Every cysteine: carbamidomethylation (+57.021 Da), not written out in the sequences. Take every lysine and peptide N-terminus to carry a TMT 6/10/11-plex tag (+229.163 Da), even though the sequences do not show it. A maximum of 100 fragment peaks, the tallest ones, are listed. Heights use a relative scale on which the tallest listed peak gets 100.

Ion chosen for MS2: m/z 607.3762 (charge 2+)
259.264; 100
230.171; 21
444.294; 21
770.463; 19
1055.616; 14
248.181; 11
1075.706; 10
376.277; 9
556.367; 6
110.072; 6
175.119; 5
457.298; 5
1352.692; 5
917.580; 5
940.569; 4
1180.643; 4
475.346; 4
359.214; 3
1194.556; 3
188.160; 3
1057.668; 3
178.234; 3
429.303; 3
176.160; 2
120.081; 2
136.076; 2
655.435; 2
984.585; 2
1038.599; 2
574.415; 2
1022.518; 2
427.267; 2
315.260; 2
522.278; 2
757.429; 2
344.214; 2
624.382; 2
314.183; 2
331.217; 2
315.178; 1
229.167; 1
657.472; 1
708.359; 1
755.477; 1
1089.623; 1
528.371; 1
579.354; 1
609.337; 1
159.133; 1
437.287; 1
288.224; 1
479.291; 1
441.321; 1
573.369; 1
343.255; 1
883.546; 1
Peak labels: whole tag 230.171; y4 444.294; b6 770.463; b4 556.367; y1 175.119; b3 457.298; b8 940.569; a3 429.303; b5 655.435; y4-NH3 427.267; b2 344.214; y3-NH3 314.183; a4 528.371; b7 883.546
Sequences that fit:
1. GGLVVDIGVR (confident, 99%)
PTMs: only the fixed ones
Elemental formula: C51[13C]4H97N14[15N]O15
Monoisotopic mass: 1212.7393 Da
Precursor mass error: -1.2 ppm
Matched intensity: 30%
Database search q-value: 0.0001
Taxon: Bacillus subtilis
Measured neutral mass: 1212.738 Da

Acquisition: The origin of the sample is Bacillus subtilis PY79. Sample conditions: strain: PY79; material: mature spores; extract: high pH reversed-phase peptide fraction; fraction: 6. Protein digestion was performed with trypsin. The instrument was Orbitrap Fusion.